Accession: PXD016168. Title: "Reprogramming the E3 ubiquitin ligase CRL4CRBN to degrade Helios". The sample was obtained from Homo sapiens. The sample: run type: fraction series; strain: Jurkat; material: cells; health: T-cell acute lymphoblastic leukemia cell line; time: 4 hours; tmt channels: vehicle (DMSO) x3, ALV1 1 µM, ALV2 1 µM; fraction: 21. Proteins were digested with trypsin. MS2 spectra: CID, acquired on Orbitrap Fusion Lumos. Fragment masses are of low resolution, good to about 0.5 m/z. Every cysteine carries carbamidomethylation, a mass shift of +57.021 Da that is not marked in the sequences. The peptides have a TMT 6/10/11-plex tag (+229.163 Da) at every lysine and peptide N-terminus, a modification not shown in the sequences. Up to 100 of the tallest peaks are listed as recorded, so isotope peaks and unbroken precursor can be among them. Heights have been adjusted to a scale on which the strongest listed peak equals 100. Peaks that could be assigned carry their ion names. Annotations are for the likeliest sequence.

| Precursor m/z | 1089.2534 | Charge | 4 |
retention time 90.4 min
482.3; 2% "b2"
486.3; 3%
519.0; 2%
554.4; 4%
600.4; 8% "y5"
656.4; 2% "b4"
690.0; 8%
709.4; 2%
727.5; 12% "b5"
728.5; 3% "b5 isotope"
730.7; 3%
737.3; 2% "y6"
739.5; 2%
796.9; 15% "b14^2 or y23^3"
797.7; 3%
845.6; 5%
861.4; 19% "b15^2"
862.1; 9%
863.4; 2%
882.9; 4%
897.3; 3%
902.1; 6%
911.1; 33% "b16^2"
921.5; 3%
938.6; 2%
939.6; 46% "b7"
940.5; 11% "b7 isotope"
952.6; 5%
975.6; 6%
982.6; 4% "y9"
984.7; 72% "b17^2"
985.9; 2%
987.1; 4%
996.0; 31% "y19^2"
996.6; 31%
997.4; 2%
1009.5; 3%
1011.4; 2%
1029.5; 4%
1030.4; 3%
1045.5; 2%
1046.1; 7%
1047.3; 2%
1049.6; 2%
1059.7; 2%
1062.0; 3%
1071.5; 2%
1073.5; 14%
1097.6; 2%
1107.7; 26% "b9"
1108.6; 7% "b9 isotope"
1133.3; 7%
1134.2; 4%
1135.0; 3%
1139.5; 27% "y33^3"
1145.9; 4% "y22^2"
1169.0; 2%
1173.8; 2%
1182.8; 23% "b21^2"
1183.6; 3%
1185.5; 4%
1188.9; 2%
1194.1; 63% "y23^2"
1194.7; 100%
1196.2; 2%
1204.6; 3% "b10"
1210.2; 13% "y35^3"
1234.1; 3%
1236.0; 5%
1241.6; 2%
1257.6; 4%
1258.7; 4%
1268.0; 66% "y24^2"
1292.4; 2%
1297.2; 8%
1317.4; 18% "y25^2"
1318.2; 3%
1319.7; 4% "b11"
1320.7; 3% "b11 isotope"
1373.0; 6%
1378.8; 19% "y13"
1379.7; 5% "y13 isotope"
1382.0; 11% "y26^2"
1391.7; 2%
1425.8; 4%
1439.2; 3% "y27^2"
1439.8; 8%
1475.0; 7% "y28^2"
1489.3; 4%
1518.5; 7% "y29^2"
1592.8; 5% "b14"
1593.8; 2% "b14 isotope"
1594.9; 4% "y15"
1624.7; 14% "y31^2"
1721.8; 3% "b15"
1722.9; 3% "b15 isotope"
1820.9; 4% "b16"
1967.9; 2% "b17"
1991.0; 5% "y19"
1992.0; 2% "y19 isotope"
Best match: HDSSAPDPAPDSADEVM[+15.9949]PEAVPEVASEPGLESASHPNVDR
Probability correct: 0.99
Modified residues: oxidation on M17 | Mass error: +0.6 ppm | Intensity explained: 64% | Bond coverage: 20 of 39 | From protein: Death-inducer obliterator 1 (DIDO1, Q9BTC0) | Protein positions: 887-926 | Order not shown by the fragments: H1-D2, P6-D7, P8-A9, E19-V21, P22-A25, S26-E27, P28-E31, S32-S34, P36-R40